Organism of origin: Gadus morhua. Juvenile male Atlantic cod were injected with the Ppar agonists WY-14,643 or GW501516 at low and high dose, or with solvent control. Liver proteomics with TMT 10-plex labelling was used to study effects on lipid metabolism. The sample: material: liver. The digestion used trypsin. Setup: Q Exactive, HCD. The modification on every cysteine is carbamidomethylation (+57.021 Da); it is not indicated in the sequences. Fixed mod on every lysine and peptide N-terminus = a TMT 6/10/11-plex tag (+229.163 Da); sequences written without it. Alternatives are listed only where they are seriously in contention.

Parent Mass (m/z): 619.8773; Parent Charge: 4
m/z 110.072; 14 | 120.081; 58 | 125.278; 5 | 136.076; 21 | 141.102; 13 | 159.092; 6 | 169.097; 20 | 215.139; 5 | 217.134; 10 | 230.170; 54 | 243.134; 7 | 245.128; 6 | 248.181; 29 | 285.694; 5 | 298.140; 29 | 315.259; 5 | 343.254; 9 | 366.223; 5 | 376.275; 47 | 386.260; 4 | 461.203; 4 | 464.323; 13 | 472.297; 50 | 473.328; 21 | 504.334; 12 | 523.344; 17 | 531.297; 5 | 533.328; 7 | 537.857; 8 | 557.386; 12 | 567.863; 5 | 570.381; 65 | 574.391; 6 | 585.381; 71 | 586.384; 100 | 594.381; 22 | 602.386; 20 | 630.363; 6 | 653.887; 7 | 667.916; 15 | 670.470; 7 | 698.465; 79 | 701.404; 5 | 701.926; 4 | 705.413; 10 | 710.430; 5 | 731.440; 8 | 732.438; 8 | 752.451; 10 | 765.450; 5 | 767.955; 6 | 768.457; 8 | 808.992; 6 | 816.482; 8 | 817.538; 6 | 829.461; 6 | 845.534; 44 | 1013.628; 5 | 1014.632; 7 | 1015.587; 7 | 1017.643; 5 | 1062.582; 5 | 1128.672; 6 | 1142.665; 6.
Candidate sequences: {"IEIIFPAEYPFKPPK": "high, 99%"}
Mods: only the fixed ones; Error: +2.1 ppm; Explained intensity: 79%; Backbone bonds with an ion: 14 of 14; Source protein: Ubiquitin conjugating enzyme E2 L3 (UBE2L3, A0A8C5AXY8); Position in protein: 136-150; Measured neutral mass: 2475.480 Da
Annotation: 586.38 (y6(2+)); 698.47 (b4); 585.38 (b3); 570.38 (y3); 120.08 (imm(F)); 230.17 (cleaved tag); 472.30 (b2); 376.28 (y1); 845.53 (b5); 298.14 (internal PAE); 473.33 (y2); 136.08 (imm(Y)); 169.10 (internal PA); 602.39 (internal PFK); 667.92 (y7(2+)); 464.32 (y4(2+)); 141.10 (internal PA-CO); 557.39 (a3); 217.13 (internal FP-CO); 343.25 (b1); 816.48 (y10(2+)); 768.46 (y9(2+) M+1); 732.44 (y8(2+)); 537.86 (y5(2+)); 243.13 (internal EI); 670.47 (a4); 1014.63 (b7 M+1); 245.13 (internal FP); 817.54 (a5); 767.96 (y9(2+)); 1142.67 (b8); 215.14 (internal EI-CO); 1013.63 (b7); 765.45 (internal YPFK); 285.69 (y3(2+)); 315.26 (a1); 461.20 (internal PAEY)